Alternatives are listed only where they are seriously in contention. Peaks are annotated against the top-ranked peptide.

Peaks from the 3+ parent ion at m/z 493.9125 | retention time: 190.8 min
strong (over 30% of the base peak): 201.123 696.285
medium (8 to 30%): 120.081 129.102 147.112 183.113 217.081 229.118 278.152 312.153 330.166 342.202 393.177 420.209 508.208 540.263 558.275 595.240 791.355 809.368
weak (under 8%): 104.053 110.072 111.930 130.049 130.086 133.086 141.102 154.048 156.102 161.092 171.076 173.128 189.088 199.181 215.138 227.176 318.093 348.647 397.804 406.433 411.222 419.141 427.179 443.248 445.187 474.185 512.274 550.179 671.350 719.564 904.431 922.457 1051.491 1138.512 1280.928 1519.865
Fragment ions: 147.112 [y1 +K], 278.152 [y2 +M], 393.177 [y3 +D], 508.208 [y4 +D], 595.240 [y5 +S], 696.285 [y6 +T], 348.647 [y6 2+], 809.368 [y7 +L], 922.457 [y8 +L], 1051.491 [y9 +E], 1138.512 [y10 +S], 229.118 [b2 +DI], 342.202 [b3 +I], 558.275 [b5 +SE], 671.350 [b6 +L], 129.102 [y1-H2O], 130.086 [y1-NH3], 791.355 [y7-H2O], 904.431 [y8-H2O], 411.222 [b4-H2O], 540.263 [b5-H2O], 201.123 [a2], 161.092 [TS-CO internal], 171.076 [TS-H2O internal], 189.088 [TS internal], 199.181 [II-CO internal], 215.138 [LT internal], 217.081 [SE internal], 227.176 [II internal], 312.153 [ISE-H2O internal], 318.093 [SDD internal], 330.166 [ISE internal], 419.141 [TSDD internal], 443.248 [IISE internal], 104.053 [M immonium]
Sequences that fit: {"DIISELLTSDDMK": "very high"}
Formula: C62H106N14O25S
Monoisotopic mass: 1478.7174 Da
Error: -1.2 ppm
Protein match: FAST kinase domain-containing protein 2, mitochondrial (FASTKD2, Q9NYY8)
Observed mass: 1478.716 Da
Order taken from the database: D1-I2

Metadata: The sample under study is from Homo sapiens. Sample details: strain: K562; treatment: none (nuclear proteome); extract: nuclear extract, FASP digest; method: label-free, SAX fractionation; fraction: SAX pH 3. Peptides were produced with trypsin as the protease. Fragment ions were generated by HCD.